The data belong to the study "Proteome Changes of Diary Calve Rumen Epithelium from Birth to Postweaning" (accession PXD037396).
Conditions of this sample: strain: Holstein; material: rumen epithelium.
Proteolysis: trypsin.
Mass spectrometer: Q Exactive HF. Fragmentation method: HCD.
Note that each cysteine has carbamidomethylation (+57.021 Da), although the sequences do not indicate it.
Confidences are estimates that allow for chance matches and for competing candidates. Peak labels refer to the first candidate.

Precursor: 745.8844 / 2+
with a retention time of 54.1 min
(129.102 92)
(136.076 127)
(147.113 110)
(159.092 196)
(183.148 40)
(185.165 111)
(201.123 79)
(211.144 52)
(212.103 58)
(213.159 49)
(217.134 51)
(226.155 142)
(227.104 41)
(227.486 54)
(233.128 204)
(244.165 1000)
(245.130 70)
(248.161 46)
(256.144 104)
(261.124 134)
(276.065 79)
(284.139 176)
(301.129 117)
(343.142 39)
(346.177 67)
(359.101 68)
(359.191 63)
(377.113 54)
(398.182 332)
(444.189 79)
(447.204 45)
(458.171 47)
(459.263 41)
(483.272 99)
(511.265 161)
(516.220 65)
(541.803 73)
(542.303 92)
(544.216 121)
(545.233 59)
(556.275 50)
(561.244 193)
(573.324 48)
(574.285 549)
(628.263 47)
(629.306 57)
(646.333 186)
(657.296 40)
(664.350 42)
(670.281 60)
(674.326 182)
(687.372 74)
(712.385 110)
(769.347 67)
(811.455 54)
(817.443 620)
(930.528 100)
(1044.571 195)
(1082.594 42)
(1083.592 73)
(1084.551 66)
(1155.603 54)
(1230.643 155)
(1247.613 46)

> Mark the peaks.
129.102 = y1-18; 136.076 = immonium Y; 147.113 = y1; 159.092 = immonium W; 183.148 = internal-IP-28; 211.144 = internal-IP; 217.134 = internal-PF-28; 226.155 = y2-18; 233.128 = a2; 244.165 = y2; 245.130 = internal-PF; 256.144 = internal-PW-28; 261.124 = b2; 284.139 = internal-PW; 301.129 = internal-WN; 346.177 = internal-PFT; 359.191 = y3; 398.182 = internal-PWN; 447.204 = b3; 459.263 = internal-IPFT; 511.265 = internal-PWNI; 544.216 = b4-17; 561.244 = b4; 573.324 = y5; 574.285 = internal-PFTLD; 646.333 = a5; 657.296 = b5-17; 664.350 = y11^2; 674.326 = b5; 817.443 = y7; 930.528 = y8; 1044.571 = y9; 1230.643 = y10; 1247.613 = b10

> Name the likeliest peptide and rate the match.
#1 YPWNIPFTLDPK, confident

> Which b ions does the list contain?
b2, b3, b4, b5 and b10.